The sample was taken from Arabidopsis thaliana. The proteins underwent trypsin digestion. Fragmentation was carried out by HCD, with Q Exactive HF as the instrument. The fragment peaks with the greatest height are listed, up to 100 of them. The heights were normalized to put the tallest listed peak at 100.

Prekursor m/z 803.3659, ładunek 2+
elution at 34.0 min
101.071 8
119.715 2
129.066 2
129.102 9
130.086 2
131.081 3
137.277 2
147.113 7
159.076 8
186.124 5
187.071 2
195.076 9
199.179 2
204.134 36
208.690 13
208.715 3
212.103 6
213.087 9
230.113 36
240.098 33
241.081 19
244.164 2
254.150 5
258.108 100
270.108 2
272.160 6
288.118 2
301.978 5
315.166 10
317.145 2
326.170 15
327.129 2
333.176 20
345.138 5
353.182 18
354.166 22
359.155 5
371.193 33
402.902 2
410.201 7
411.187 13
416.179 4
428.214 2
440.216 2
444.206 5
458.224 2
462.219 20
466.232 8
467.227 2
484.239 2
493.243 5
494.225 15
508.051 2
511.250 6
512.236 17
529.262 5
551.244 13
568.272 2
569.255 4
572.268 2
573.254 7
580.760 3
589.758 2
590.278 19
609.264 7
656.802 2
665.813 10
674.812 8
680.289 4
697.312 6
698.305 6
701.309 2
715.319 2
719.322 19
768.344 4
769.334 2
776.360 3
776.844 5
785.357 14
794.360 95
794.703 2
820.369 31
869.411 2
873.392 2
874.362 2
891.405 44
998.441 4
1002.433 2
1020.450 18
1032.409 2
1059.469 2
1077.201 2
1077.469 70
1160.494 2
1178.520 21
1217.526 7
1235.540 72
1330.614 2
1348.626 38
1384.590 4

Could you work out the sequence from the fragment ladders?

The precursor appears at m/z 803.3659 with charge 2+; its neutral mass is 1604.717 Da.

y series, read from the C-terminus, starting from water plus a proton (19.018):
y1 147.113: +128.095 = K
y2 204.134: +57.021 = G
y3 333.176: +129.042 = E
y4 462.219: +129.043 = E
y5 590.278: +128.059 = Q
y6 719.322: +129.044 = E
y7 820.369: +101.047 = T
y8 891.405: +71.036 = A
y9 1020.450: +129.045 = E
y10 1077.469: +57.019 = G
y11 1178.520: +101.051 = T
y12 1235.540: +57.020 = G
y13 1348.626: +113.086 = L/I
What remains between the final y ion and the whole peptide (MH+)? 257.10 = a mass that would fit A + W, or C(+57.02) + P, or E + Q

Stepping through the b ions from the N-terminus, beginning from a proton (1.007):
b2 258.108: +257.101 = a mass that would fit A + W, or C(+57.02) + P, or E + Q
b3 371.193: +113.085 = L/I
b4 428.214: +57.021 = G
b5 529.262: +101.048 = T
b7 715.319: +186.057 = a mass that would fit A + D, or E + G

Result: {257.101}LGTGEATEQEEGK, incomplete where a mass is shown. Mass does not tell L from I, so L stands for either.

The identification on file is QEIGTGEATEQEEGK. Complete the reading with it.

257.101: QE, 257.101 by calculation
Whole peptide: calculated 1604.717 Da, measured 1604.717.

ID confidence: high
Peak annotations: 101.071 = a1; 129.102 = y1-H2O; 130.086 = y1-NH3; 131.081 = int. GT-CO; 147.113 = y1; 159.076 = int. GT; 186.124 = y2-H2O; 187.071 = int. GE; 204.134 = y2; 230.113 = a2; 240.098 = b2-H2O; 241.081 = b2-NH3; 254.150 = int. IGT-H2O; 258.108 = b2; 270.108 = int. TGE-H2O; 272.160 = int. IGT; 288.118 = int. TGE; 315.166 = y3-H2O; 333.176 = y3; 345.138 = int. GTGE; 353.182 = b3-H2O; 354.166 = b3-NH3; 359.155 = int. TEQ; 371.193 = b3; 410.201 = b4-H2O; 411.187 = b4-NH3; 428.214 = b4; 444.206 = y4-H2O; 462.219 = y4; 511.250 = b5-H2O; 512.236 = b5-NH3; 529.262 = b5; 568.272 = b6-H2O; 569.255 = b6-NH3; 572.268 = y5-H2O; 573.254 = y5-NH3; 580.760 = y11-H2O 2+; 589.758 = y11 2+; 590.278 = y5; 609.264 = y12-H2O 2+; 665.813 = y13-H2O 2+; 674.812 = y13 2+; 697.312 = b7-H2O; 698.305 = b7-NH3; 701.309 = y6-H2O; 715.319 = b7; 719.322 = y6; 769.334 = b8-NH3; 794.360 = p-H2O 2+; 820.369 = y7; 873.392 = y8-H2O; 891.405 = y8; 998.441 = b10-H2O; 1002.433 = y9-H2O; 1020.450 = y9; 1059.469 = y10-H2O; 1077.469 = y10; 1178.520 = y11; 1217.526 = y12-H2O; 1235.540 = y12; 1330.614 = y13-H2O; 1348.626 = y13; 1384.590 = b13-H2O